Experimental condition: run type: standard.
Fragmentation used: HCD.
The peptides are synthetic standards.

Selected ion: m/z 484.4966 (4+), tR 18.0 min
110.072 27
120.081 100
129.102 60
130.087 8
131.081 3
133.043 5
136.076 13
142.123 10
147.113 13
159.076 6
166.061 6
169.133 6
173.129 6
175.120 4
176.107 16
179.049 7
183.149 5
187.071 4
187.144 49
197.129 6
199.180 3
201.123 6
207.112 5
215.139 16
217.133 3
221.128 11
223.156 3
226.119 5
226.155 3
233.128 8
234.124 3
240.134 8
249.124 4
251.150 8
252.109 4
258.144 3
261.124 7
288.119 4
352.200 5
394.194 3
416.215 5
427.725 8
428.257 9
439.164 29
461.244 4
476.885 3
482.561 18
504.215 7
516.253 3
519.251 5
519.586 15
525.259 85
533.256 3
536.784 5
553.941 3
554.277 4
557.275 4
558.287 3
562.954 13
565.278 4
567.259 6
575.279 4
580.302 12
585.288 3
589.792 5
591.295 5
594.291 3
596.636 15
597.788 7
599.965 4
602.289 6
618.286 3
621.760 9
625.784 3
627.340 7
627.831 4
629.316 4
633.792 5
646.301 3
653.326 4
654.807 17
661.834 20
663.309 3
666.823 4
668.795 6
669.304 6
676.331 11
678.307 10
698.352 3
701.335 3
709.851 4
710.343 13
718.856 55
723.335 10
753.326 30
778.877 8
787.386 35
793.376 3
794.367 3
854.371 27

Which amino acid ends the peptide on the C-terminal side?
Lysine [K].

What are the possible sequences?
1. FTIHNYSHSRERPYK | 0.99

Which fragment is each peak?
- Imm-H, 110.07
- Imm-F, 120.08
- y(1)-H2O, 129.10
- y(1)-NH3, 130.09
- Imm-Y, 136.08
- y(1), 147.11
- internal TI-CO, 187.14
- internal TI-H2O, 197.13
- internal TI, 215.14
- a(2), 221.13
- internal IH-CO, 223.16
- internal PY-CO, 233.13
- b(2), 249.12
- internal IH, 251.15
- internal HN, 252.11
- internal PY, 261.12
- internal TIH, 352.20
- y(12)^4, 394.19
- y(12)^3, 525.26
- y(8)^2, 536.78
- y(13)^3, 562.95
- y(9)^2, 580.30
- y(14)^3, 596.64
- y(10)-NH3^2, 653.33
- y(10)^2, 661.83
- b(11)-NH3^2, 678.31
- y(11)-H2O^2, 709.85
- y(11)-NH3^2, 710.34
- y(11)^2, 718.86
- y(12)-NH3^2, 778.88
- y(12)^2, 787.39